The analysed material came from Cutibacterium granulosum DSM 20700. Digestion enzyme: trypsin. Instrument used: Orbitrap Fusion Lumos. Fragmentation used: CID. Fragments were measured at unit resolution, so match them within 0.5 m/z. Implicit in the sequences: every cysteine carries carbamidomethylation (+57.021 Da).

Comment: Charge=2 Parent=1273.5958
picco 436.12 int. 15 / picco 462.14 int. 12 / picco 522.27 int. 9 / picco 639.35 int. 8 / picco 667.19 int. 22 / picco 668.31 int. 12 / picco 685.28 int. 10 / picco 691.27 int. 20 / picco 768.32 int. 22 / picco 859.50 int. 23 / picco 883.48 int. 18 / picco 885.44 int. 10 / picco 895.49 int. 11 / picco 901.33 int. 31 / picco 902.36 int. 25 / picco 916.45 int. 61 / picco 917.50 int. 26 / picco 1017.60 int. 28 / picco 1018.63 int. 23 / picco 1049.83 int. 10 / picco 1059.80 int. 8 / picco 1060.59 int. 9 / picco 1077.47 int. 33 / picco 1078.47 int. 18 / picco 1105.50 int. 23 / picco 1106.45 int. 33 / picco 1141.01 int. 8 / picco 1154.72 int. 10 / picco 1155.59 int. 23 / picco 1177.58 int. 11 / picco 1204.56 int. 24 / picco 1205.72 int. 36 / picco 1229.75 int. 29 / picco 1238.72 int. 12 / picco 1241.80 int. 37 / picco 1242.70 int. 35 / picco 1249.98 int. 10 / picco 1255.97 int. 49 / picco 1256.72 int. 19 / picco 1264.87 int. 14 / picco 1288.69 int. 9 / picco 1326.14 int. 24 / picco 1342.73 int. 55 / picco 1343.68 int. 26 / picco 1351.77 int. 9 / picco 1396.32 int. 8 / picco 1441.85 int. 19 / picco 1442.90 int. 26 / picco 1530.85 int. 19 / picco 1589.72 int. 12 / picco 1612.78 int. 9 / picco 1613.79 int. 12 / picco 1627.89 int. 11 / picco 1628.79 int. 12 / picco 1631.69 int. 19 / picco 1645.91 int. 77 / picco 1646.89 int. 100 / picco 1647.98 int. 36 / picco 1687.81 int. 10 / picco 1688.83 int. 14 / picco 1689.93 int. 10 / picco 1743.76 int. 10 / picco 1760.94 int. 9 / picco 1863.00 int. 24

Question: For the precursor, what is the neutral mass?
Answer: It is 2545.177 Da, since (m/z − 1.00728) × 2 gives that value.

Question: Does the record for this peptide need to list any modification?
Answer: Modified: yes (cyclisation to pyroglutamate on the N-terminus).

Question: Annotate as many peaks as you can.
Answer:
- y9, 859.50
- y10, 916.45
- y11, 1017.60
- y12, 1154.72
- y13, 1241.80
- y14, 1342.73
- y15, 1441.85
- y17, 1645.91
- y18, 1760.94
- b4, 522.27
- b5, 685.28
- b7, 901.33
- b9, 1105.50
- b10, 1204.56
- b15, 1687.81
- y17-H2O, 1627.89
- b6-H2O, 768.32
- b7-H2O, 883.48
- b11-NH3, 1288.69
- b14-H2O, 1612.78
- b14-NH3, 1613.79
- a9, 1077.47
- p-H2O 2+, 1264.87
- y10 isotope, 917.50
- y11 isotope, 1018.63
- y13 isotope, 1242.70
- y14 isotope, 1343.68

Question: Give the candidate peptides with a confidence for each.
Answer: [-17.0265]-QHWSYTDGFVTSHTGPAGSTTIGR
Assignment confidence: 99%

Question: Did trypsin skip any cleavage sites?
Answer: The peptide contains none.